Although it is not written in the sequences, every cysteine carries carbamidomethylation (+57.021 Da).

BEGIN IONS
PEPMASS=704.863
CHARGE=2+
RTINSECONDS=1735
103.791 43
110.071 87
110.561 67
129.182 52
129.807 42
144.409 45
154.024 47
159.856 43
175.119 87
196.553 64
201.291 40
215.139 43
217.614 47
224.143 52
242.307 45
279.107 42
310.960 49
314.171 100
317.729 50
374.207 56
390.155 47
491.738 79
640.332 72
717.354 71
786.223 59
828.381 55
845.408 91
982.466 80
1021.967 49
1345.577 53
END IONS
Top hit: LEALHQAQEVDR
Conf.: 90%
Mods: none
Elemental formula: C59H97N19O21
Calculated mass: 1407.7106 Da
Matched intensity: 39%
Bond coverage: 5 of 11
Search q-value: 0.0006
Species: Sparus aurata
Interpreted peaks:
110.071 → immonium H
175.119 → y1
215.139 → a2
314.171 → b3
491.738 → y8^2
717.354 → y6
828.381 → y7-17
845.408 → y7
982.466 → y8

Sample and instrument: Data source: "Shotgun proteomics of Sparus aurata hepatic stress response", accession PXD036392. The material is from Sparus aurata. Sample conditions: material: liver; trial: hypoxia; time: 48 h. Peptides were produced with trypsin as the protease. Mass spectrometer used: Q Exactive.